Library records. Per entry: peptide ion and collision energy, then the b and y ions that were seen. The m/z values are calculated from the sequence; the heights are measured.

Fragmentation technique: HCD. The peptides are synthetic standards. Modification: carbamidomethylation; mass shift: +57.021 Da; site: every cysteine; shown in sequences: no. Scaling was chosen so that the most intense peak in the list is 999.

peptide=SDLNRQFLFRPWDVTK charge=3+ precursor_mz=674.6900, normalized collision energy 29
938.479 | 350 b15^2; 887.955 | 350 b14^2; 861.421 | 30 b7; 838.421 | 999 b13^2
745.388 | 40 y6; 639.341 | 50 b10^2; 431.214 | 10 b7^2; 347.229 | 180 y3
248.160 | 200 y2; 203.066 | 10 b2; 147.113 | 210 y1

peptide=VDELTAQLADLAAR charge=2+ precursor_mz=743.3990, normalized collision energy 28
1271.695 | 50 y12; 1142.653 | 210 y11; 1029.569 | 999 y10; 928.521 | 999 y9
870.457 | 50 b8; 857.484 | 689 y8; 757.373 | 50 b7; 729.425 | 619 y7
629.314 | 100 b6; 616.341 | 709 y6; 558.277 | 110 b5; 545.304 | 330 y5
457.229 | 200 b4; 430.277 | 200 y4; 344.145 | 649 b3; 317.193 | 180 y3
246.156 | 140 y2; 215.103 | 440 b2; 175.119 | 50 y1

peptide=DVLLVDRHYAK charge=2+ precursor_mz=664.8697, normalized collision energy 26
1182.627 | 170 b10; 1114.637 | 130 y9; 1111.589 | 270 b9; 1001.553 | 300 y8
948.526 | 260 b8; 888.469 | 460 y7; 811.467 | 100 b7; 789.400 | 280 y6
674.373 | 490 y5; 655.366 | 150 b6; 607.356 | 400 y10^2; 591.817 | 999 b10^2
557.822 | 679 y9^2; 556.298 | 440 b9^2; 540.339 | 90 b5; 518.272 | 80 y4
501.280 | 230 y8^2; 474.767 | 180 b8^2; 444.738 | 50 y7^2; 441.271 | 380 b4
381.213 | 220 y3; 328.187 | 649 b3; 218.150 | 340 y2; 215.103 | 370 b2
147.113 | 140 y1

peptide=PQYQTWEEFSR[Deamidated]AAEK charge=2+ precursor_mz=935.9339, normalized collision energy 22
1645.749 | 480 y13; 1482.686 | 180 y12; 1354.627 | 599 y11; 1253.580 | 539 y10
1209.521 | 200 b9; 1067.500 | 470 y9; 938.458 | 290 y8; 933.410 | 210 b7
809.415 | 160 y7; 804.367 | 290 b6; 662.347 | 150 y6; 618.288 | 240 b5
517.241 | 769 b4; 418.230 | 629 y4; 389.182 | 310 b3; 347.193 | 210 y3
226.119 | 999 b2; 147.113 | 180 y1

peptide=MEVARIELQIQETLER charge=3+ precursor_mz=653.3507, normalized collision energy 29
1183.650 | 170 b10; 1129.621 | 40 y9; 1070.566 | 619 b9; 1016.537 | 100 y8
942.508 | 390 b8; 914.002 | 500 y15^2; 888.479 | 579 y7; 849.481 | 989 y14^2
829.424 | 330 b7; 799.947 | 330 y13^2; 775.394 | 999 y6; 764.428 | 50 y12^2
720.879 | 10 b12^2; 700.381 | 50 b6; 656.358 | 10 b11^2; 647.336 | 759 y5
592.329 | 60 b10^2; 587.297 | 60 b5; 535.787 | 310 b9^2; 518.293 | 340 y4
471.758 | 120 b8^2; 444.743 | 80 y7^2; 417.246 | 90 y3; 415.215 | 90 b7^2
388.201 | 50 y6^2; 360.159 | 80 b3; 304.162 | 80 y2; 261.090 | 529 b2
175.119 | 100 y1

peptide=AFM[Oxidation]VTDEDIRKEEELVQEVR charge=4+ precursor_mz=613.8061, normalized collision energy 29
1044.034 | 30 y17^2; 994.500 | 490 y16^2; 943.976 | 210 y15^2; 886.463 | 100 y14^2
872.484 | 30 y7; 821.942 | 80 y13^2; 794.393 | 100 y19^3; 764.428 | 180 y12^2
745.370 | 999 y18^3; 743.441 | 30 y6; 696.359 | 559 y17^3; 663.336 | 470 y16^3
630.357 | 230 y5; 629.653 | 80 y15^3; 608.289 | 60 b15^3; 591.311 | 90 y14^3
531.289 | 480 y4; 509.954 | 240 y12^3; 403.230 | 90 y3; 366.148 | 230 b3
315.682 | 30 y5^2; 274.187 | 170 y2; 266.148 | 20 y4^2; 219.113 | 470 b2
175.119 | 80 y1

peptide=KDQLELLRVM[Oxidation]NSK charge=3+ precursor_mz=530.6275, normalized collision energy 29
1105.603 | 20 y9; 863.477 | 20 y7; 750.393 | 10 y6; 731.390 | 999 y12^2
722.385 | 170 b12^2; 678.869 | 70 b11^2; 673.877 | 280 y11^2; 621.847 | 60 b10^2
614.314 | 30 b5; 609.847 | 180 y10^2; 594.292 | 10 y5; 553.305 | 80 y9^2
498.795 | 40 b8^2; 488.784 | 80 y8^2; 348.188 | 20 y3; 244.129 | 40 b2
234.145 | 20 y2; 147.113 | 50 y1

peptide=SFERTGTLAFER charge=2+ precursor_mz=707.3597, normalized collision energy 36
1239.600 | 240 b11; 1110.558 | 190 b10; 963.489 | 460 b9; 894.468 | 599 y8
892.452 | 200 b8; 793.420 | 440 y7; 779.368 | 130 b7; 736.399 | 90 y6
678.321 | 30 b6; 663.844 | 30 y11^2; 635.351 | 140 y5; 621.299 | 40 b5
590.309 | 80 y10^2; 525.788 | 500 y9^2; 522.267 | 190 y4; 520.251 | 200 b4
482.248 | 40 b9^2; 451.230 | 140 y3; 446.730 | 30 b8^2; 364.150 | 60 b3
304.162 | 100 y2; 235.108 | 340 b2; 175.119 | 999 y1

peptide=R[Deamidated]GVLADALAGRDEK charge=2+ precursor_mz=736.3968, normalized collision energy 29
1325.681 | 30 b13; 1314.701 | 170 y13; 1257.680 | 80 y12; 1196.638 | 270 b12
1158.611 | 559 y11; 1045.527 | 979 y10; 974.490 | 729 y9; 859.463 | 649 y8
788.426 | 310 y7; 675.342 | 370 y6; 657.854 | 999 y13^2; 629.344 | 120 y12^2
604.305 | 240 y5; 579.809 | 310 y11^2; 523.267 | 40 y10^2; 427.266 | 90 b4
391.182 | 50 y3; 314.182 | 380 b3; 276.155 | 440 y2; 215.114 | 90 b2
147.113 | 110 y1